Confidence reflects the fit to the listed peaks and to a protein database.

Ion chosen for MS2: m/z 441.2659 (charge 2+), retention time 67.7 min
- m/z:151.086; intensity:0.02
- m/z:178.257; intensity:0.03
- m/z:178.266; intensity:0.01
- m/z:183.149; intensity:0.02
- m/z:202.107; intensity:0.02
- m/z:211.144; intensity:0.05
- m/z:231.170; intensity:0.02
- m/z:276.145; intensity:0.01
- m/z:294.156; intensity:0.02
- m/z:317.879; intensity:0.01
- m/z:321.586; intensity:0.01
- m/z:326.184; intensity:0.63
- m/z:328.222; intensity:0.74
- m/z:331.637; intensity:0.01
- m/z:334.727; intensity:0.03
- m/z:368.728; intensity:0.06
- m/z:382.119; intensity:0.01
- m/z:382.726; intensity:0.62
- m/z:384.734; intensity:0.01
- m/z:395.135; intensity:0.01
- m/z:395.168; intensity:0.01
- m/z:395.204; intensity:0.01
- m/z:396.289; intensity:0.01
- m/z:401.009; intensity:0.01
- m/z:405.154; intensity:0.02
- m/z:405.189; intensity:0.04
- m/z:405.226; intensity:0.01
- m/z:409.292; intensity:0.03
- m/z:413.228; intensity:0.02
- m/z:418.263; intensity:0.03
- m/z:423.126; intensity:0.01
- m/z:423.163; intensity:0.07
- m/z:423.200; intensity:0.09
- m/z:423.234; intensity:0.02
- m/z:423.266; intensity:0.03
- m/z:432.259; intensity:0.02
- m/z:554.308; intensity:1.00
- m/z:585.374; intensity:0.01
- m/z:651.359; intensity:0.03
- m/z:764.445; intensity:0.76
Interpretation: HGVFLPLV, 0.90
Modified residues: none
Elemental formula: C44H68N10O9
Intensity explained: 85%
Bonds covered: 4 of 7
Protein: Sushi domain-containing protein 6 (SUSD6, Q92537)
Position in protein: 21-28
Species: Homo sapiens
Measured neutral mass: 880.517 Da
Order not fixed by the main ion series: H1-V3, F4-L5
Fragment assignments:
mz,ion
231.17,y2
328.22,y3
294.16,b3
554.31,b5
651.36,b6
326.18,b6++
764.45,b7
382.73,b7++
276.15,b3-H2O
432.26,prec-H2O++
183.15,int. LP-CO
211.14,int. LP

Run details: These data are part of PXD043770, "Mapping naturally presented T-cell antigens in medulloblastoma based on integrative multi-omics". Material from Homo sapiens was analysed. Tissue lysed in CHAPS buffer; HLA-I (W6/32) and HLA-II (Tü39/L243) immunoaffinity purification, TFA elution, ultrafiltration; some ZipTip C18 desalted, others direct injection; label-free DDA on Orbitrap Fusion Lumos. Sample conditions: material: brain tumor tissue; clinical group: medulloblastoma; extract: HLA class I immunoprecipitation (W6/32). The experiment did not involve protease digestion of the sample. How were the spectra acquired? On Orbitrap Fusion Lumos, using CID.